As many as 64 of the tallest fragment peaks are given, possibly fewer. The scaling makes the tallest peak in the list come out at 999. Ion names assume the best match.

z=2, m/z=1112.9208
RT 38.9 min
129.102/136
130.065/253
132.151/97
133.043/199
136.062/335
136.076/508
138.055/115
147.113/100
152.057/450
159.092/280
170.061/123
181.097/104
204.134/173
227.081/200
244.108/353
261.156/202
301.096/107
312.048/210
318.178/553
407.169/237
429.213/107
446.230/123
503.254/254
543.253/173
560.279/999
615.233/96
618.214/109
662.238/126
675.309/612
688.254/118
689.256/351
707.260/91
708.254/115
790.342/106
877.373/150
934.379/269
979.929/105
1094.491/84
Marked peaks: 147.113 is y1 +K, 204.134 is y2 +G, 261.156 is y3 +G, 318.178 is y4 +G, 446.230 is y5 +Q, 503.254 is y6 +G, 560.279 is y7 +G, 675.309 is y8 +N(+0.98), 790.342 is y9 +D, 877.373 is y10 +S, 934.379 is y11 +G, 244.108 is b2 +WG, 407.169 is b3 +Y, 129.102 is y1-18, 429.213 is y5-17, 543.253 is y7-17, 707.260 is b6-18, 133.043 is C(cam) immonium, 136.076 is Y immonium, 159.092 is W immonium
Candidates:
1) WGYC(+57.02)GTGADYC(+57.02)GSDN(+0.98)GGQGGGK | 0.99
Modified residues: carbamidomethylation on C4, carbamidomethylation on C11 and deamidation on N15 | Monoisotopic mass: 2223.8222 Da | Matched intensity: 64% | Bonds covered: 13 of 21 | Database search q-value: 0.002 | Source protein: Chitin-binding type-1 domain-containing protein (PROFUN_05300, A0A2P6NRJ8) | Protein's organism: Planoprotostelium fungivorum | Observed mass: 2223.827 Da

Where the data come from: Enzymatic digestion was performed using trypsin. Instrument | Q Exactive HF.